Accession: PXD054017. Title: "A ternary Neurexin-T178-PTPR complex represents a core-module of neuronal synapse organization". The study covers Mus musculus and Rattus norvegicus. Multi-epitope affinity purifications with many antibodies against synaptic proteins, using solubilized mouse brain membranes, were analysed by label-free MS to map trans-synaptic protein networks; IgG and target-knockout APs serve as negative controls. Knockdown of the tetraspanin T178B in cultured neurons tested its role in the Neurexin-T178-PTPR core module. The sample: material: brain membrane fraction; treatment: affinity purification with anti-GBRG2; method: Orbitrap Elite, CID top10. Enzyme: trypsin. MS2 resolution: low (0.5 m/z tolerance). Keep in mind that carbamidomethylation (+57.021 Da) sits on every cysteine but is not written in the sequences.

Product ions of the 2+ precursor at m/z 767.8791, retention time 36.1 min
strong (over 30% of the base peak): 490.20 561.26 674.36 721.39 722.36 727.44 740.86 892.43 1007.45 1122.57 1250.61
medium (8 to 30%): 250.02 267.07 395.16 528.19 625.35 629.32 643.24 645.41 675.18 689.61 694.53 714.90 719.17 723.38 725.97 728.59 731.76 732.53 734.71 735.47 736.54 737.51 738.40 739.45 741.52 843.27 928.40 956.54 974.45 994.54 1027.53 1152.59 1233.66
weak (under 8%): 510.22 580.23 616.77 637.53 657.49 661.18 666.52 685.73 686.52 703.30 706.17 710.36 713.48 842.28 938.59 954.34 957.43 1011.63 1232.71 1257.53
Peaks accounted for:
490.20 → y4
561.26 → y5
674.36 → y6
892.43 → y8
1007.45 → y9
1122.57 → y10
1250.61 → y11
528.19 → b4
643.24 → b5
974.45 → b8
616.77 → y11-H2O++
267.07 → b2-H2O
395.16 → b3-H2O
510.22 → b4-H2O
843.27 → b7-H2O
1027.53 → b9-H2O
675.18 → y6 iso1
Sequence: (fo)-QKQDDFALASQQK
How sure: 0.80
Alternative assignments: QK(fo)QDDFALASQQK (0.05)
From protein: 3-ketoacyl-CoA thiolase A, peroxisomal (Acaa1a, Q921H8); Position in protein: 197-209; Taxon: Mus musculus; Precursor neutral mass: 1533.744 Da